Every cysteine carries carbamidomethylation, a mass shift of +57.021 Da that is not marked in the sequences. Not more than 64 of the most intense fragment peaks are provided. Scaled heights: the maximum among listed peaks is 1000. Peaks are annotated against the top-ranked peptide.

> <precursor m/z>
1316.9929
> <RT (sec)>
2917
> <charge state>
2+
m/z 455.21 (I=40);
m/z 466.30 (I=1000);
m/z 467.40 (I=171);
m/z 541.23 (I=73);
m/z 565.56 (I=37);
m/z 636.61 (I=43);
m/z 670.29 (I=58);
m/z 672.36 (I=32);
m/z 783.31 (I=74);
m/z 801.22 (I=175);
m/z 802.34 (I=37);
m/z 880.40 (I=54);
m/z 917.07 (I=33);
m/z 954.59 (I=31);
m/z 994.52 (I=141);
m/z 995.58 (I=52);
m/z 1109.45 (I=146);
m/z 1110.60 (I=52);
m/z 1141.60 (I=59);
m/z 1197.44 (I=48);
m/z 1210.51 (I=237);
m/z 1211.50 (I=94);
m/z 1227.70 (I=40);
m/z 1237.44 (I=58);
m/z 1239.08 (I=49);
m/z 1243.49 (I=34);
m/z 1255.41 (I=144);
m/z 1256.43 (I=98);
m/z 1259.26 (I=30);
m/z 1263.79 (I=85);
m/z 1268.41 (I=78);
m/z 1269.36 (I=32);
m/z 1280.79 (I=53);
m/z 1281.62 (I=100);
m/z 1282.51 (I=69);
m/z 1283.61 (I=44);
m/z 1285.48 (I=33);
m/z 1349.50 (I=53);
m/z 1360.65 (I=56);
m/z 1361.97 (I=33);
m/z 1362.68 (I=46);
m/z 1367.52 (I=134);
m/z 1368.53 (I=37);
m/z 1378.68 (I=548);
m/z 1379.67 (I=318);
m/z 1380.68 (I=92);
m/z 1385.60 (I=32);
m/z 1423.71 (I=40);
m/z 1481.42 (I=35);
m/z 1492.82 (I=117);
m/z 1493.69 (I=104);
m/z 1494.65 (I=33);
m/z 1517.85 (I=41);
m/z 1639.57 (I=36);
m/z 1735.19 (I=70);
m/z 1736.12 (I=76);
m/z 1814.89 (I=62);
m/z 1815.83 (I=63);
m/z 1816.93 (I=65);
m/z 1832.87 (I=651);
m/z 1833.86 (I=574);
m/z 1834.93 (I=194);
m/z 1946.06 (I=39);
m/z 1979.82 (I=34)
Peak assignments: 466.30 = y4+; 565.56 = y5+ +V; 636.61 = y6+ +A; 994.52 = y8+ +DY(ph); 1109.45 = y9+ +D; 1210.51 = y10+ +T; 1281.62 = y11+ +A; 1378.68 = y12+ +P; 1492.82 = y13+ +N; 1832.87 = y15+ +PY(ph); 917.07 = y15++; 801.22 = b6+; 1141.60 = b8+ +PY(ph); 1255.41 = b9+ +N; 1423.71 = b11+ +PA; 1639.57 = b13+ +TD; 1360.65 = y12-H2O+; 1814.89 = y15-H2O+; 541.23 = b4-H2O+; 670.29 = b5-H2O+; 783.31 = b6-H2O+; 880.40 = b7-H2O+; 1237.44 = b9-H2O+; 1979.82 = b15-H2O+; 467.40 = y4+ isotope; 802.34 = b6+ isotope; 995.58 = y8+ isotope; 1110.60 = y9+ isotope; 1211.50 = y10+ isotope; 1256.43 = b9+ isotope; 1282.51 = y11+ isotope; 1379.67 = y12+ isotope; 1493.69 = y13+ isotope; 1833.86 = y15+ isotope
Top hit: EEGY(ph)ELPY(ph)NPATDDY(ph)AVPPPR
How sure: 99%
PTMs: phosphorylation on Y4, phosphorylation on Y8 and phosphorylation on Y15; Calculated mass: 2631.9849 Da; Precursor mass error: -5.2 ppm; Intensity explained: 77%; Residues whose order the peaks leave open: E1-L6, P7-Y8, D14-Y15, P18-R21

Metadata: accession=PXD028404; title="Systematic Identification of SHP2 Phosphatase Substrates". The biological material was derived from Homo sapiens. Recorded for this sample: strain: HEK293 SHP2 knockout; material: cells; genotype: SHP2 C459S/D425A substrate-trapping mutant; treatment: EGF. Proteins were digested with trypsin. Acquisition details: instrument LTQ Orbitrap Velos, fragmentation CID. Fragment m/z values are accurate only to about 0.5.